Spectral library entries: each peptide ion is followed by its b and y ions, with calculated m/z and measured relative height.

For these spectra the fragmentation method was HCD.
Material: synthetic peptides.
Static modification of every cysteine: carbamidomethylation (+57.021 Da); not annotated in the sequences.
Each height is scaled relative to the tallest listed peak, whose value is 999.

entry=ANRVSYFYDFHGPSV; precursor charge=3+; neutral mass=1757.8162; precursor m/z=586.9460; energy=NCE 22
- 118.09 240 <y1>
- 186.09 10 <b2>
- 205.12 100 <y2>
- 264.65 30 <b5^2>
- 302.17 30 <y3>
- 322.16 20 <y6^2>
- 342.19 40 <b3>
- 346.18 120 <b6^2>
- 359.19 80 <y4>
- 379.68 80 <y7^2>
- 419.71 420 <b7^2>
- 441.26 60 <b4>
- 461.21 649 <y8^2>
- 496.25 110 <y5>
- 501.25 190 <b8^2>
- 528.29 210 <b5>
- 534.74 390 <y9^2>
- 558.76 130 <b9^2>
- 616.27 60 <y10^2>
- 643.32 290 <y6>
- 691.35 859 <b6>
- 700.82 60 <b11^2>
- 729.33 150 <b12^2>
- 758.35 899 <y7>
- 777.86 100 <b13^2>
- 787.38 30 <y13^2>
- 821.38 699 <b14^2>
- 838.42 729 <b7>
- 844.40 30 <y14^2>
- 921.41 999 <y8>
- 1001.48 40 <b8>
- 1068.48 170 <y9>
- 1116.51 30 <b9>
- 1231.54 10 <y10>

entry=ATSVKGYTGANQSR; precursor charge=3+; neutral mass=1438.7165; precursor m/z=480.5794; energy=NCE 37
- 173.09 380 <b2>
- 175.12 330 <y1>
- 252.63 30 <y4^2>
- 262.15 310 <y2>
- 359.19 20 <b4>
- 390.21 350 <y3>
- 504.25 899 <y4>
- 541.27 390 <y10^2>
- 544.31 70 <b6>
- 575.29 350 <y5>
- 632.31 849 <y6>
- 633.31 250 <b13^2>
- 634.32 60 <y12^2>
- 684.85 20 <y13^2>
- 707.37 70 <b7>
- 733.36 430 <y7>
- 865.44 50 <b9>
- 896.42 230 <y8>
- 953.44 999 <y9>
- 1081.54 180 <y10>
- 1180.61 20 <y11>

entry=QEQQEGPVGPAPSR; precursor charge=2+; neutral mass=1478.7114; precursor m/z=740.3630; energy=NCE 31
- 175.12 130 <y1>
- 258.11 190 <b2>
- 359.20 360 <y3>
- 386.17 180 <b3>
- 527.29 220 <y5>
- 584.32 749 <y6>
- 676.33 90 <y13^2>
- 780.44 410 <y8>
- 837.46 999 <y9>
- 966.50 500 <y10>
- 1094.56 340 <y11>
- 1222.62 260 <y12>

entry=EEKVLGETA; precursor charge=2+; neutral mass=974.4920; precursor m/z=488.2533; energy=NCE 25
- 191.10 999 <y2>
- 259.09 60 <b2>
- 320.15 20 <y3>
- 377.17 70 <y4>
- 387.19 20 <b3>
- 393.21 40 <b7^2>
- 443.73 110 <b8^2>
- 486.26 70 <b4>
- 490.25 80 <y5>
- 589.32 20 <y6>
- 599.34 120 <b5>
- 656.36 30 <b6>
- 717.41 180 <y7>
- 785.40 300 <b7>
- 846.46 20 <y8>
- 886.45 70 <b8>

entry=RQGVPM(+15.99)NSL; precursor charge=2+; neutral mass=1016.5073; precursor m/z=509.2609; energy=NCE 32
- 132.10 50 <y1>
- 219.13 90 <y2>
- 221.13 20 <b4^2>
- 269.66 100 <b5^2>
- 285.17 20 <b2>
- 333.18 20 <y3>
- 342.19 50 <b3>
- 343.18 60 <b6^2>
- 400.20 20 <b7^2>
- 441.26 999 <b4>
- 443.71 80 <b8^2>
- 480.21 10 <y4>
- 538.31 20 <b5>
- 577.27 160 <y5>
- 685.35 230 <b6>
- 799.39 90 <b7>
- 886.42 30 <b8>

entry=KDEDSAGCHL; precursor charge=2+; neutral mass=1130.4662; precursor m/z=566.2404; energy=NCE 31
- 132.10 20 <y1>
- 244.13 150 <b2>
- 269.16 779 <y2>
- 352.15 20 <b7^2>
- 373.17 80 <b3>
- 429.19 130 <y3>
- 486.21 280 <y4>
- 488.20 200 <b4>
- 500.69 310 <b9^2>
- 557.25 330 <y5>
- 575.23 40 <b5>
- 644.28 430 <y6>
- 646.27 70 <b6>
- 703.29 100 <b7>
- 759.31 320 <y7>
- 863.32 569 <b8>
- 888.35 410 <y8>
- 1000.38 70 <b9>
- 1003.38 999 <y9>

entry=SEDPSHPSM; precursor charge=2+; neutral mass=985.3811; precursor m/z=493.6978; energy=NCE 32
- 150.06 110 <y1>
- 217.08 919 <b2>
- 237.09 60 <y2>
- 328.15 140 <y6^2>
- 332.11 210 <b3>
- 334.14 420 <y3>
- 471.20 190 <y4>
- 558.23 130 <y5>
- 655.29 999 <y6>
- 770.31 529 <y7>

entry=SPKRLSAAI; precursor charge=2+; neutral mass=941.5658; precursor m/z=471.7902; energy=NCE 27
- 132.10 230 <y1>
- 185.09 80 <b2>
- 203.14 190 <y2>
- 274.18 20 <y3>
- 335.21 60 <b6^2>
- 370.72 270 <b7^2>
- 379.75 170 <y7^2>
- 406.24 999 <b8^2>
- 428.27 290 <y8^2>
- 469.29 40 <b4>
- 582.37 60 <b5>
- 630.39 80 <y6>
- 669.40 80 <b6>
- 740.44 250 <b7>
- 758.49 180 <y7>
- 811.48 420 <b8>
- 855.54 20 <y8>

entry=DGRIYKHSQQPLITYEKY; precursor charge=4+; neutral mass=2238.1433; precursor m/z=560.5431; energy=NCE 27
- 182.08 70 <y1>
- 301.64 50 <y4^2>
- 310.18 220 <y2>
- 329.16 10 <b3>
- 352.17 180 <y5^2>
- 405.21 150 <b10^3>
- 408.71 60 <y6^2>
- 437.56 989 <b11^3>
- 439.22 190 <y3>
- 475.25 450 <b12^3>
- 479.25 30 <b8^2>
- 512.95 70 <b13^3>
- 513.78 40 <y8^2>
- 543.28 50 <b9^2>
- 546.63 90 <b14^3>
- 577.81 10 <y9^2>
- 602.28 310 <y4>
- 605.30 30 <b5>
- 607.31 819 <b10^2>
- 641.84 110 <y10^2>
- 655.83 70 <b11^2>
- 703.33 779 <y5>
- 712.38 999 <b12^2>
- 733.40 20 <b6>
- 768.92 260 <b13^2>
- 816.41 460 <y6>
- 819.44 40 <b14^2>
- 929.50 10 <y7>
- 1026.55 10 <y8>